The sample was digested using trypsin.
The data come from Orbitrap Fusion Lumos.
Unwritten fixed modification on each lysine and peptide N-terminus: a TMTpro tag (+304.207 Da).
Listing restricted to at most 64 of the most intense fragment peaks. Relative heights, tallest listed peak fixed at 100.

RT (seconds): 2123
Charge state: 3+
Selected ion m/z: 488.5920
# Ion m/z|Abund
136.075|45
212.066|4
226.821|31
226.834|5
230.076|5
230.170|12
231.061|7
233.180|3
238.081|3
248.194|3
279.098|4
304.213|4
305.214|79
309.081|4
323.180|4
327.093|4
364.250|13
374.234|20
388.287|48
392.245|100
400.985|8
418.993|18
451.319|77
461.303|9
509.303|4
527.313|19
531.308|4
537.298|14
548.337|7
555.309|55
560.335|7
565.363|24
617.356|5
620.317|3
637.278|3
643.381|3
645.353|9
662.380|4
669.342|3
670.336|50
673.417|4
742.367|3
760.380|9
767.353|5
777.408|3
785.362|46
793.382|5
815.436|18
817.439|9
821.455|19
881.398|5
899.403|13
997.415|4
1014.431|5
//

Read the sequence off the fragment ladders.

Precursor at m/z 488.5920 and 3+, hence neutral mass 1462.754 Da.

In the b series, reading runs from the N-terminus and begins at a proton (1.007):
b1 392.245: +391.238 = S with the terminal +304.21
b2 555.309: +163.064 = Y
b3 670.336: +115.027 = D
b4 785.362: +115.026 = D
b5 899.403: +114.041 = N
What is left from the last b ion to MH+ less water: 546.35 = tentatively K(+304.21) + N, order unknown

Reading, N- to C-terminus: SYDDN{546.35} (unresolved stretches are given as masses).

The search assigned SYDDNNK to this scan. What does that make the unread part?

546.35 = NK(tmtpro) (calculated 546.345)
The whole peptide comes to 1462.755 Da, against 1462.754 measured.

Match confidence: 99%
Peaks accounted for:
392.245: b1
305.214: cleaved tag
451.319: y1
555.309: b2
670.336: b3
785.362: b4
136.075: immonium Y
565.363: y2
527.313: a2
537.298: b2-H2O
899.403: b5
364.250: a1
548.337: y2-NH3
231.061: int. DD
230.076: int. DN
881.398: b5-H2O
767.353: b4-H2O
279.098: int. YD
662.380: y3-NH3
777.408: y4-NH3